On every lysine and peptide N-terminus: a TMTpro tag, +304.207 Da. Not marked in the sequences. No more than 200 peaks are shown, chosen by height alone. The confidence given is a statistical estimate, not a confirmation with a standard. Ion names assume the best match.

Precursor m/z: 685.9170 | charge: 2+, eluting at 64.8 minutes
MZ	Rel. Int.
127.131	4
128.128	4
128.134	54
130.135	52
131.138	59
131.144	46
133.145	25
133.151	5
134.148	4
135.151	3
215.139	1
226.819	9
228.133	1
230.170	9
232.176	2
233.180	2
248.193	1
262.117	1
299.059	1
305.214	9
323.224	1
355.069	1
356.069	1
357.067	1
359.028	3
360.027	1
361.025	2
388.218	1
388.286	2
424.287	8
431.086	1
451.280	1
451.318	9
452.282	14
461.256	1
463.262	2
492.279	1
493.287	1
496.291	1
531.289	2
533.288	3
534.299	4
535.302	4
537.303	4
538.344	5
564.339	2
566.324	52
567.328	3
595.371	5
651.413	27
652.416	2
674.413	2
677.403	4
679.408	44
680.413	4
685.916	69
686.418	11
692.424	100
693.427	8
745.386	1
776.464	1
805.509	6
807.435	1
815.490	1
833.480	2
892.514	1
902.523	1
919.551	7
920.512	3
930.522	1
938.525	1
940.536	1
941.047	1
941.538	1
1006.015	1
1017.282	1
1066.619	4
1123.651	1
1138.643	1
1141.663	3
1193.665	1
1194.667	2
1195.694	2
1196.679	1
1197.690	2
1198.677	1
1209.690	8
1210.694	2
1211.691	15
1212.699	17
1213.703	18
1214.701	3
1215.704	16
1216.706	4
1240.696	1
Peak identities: 451.32 y1 +K | 595.37 y3 +GS | 692.42 y4 +P | 805.51 y5 +I | 919.55 y6 +N | 452.28 b1 +F | 566.32 b2 +N | 679.41 b3 +I | 776.46 b4 +P | 833.48 b5 +G | 920.51 b6 +S | 674.41 y4-H2O | 902.52 y6-NH3 | 424.29 a1 | 651.41 a3 | 892.51 a6 | 677.40 precursor-NH3^2+ | 685.92 precursor^2+ | 228.13 internal-NI | 305.21 tag ion | 127.13 reporter ion | 128.13 reporter ion | 128.13 reporter ion | 130.14 reporter ion | 131.14 reporter ion | 131.14 reporter ion | 133.15 reporter ion | 133.15 reporter ion | 134.15 reporter ion | 135.15 reporter ion | 567.33 b2 isotope | 652.42 a3 isotope | 680.41 b3 isotope | 686.42 precursor^2+ isotope | 693.43 y4 isotope
Possible identities:
1. FNIPGSK, 0.99
Molecular formula: C51[13C]14H105N11[15N]4O16 | Monoisotopic mass: 1369.8215 Da | Precursor error: -1.5 ppm | Explained intensity: 78% | Cleavages seen: 6 of 6 | Precursor neutral mass: 1369.819 Da | Order not fixed by the main ion series: none

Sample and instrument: enzyme=trypsin. Instrument: Orbitrap Fusion Lumos.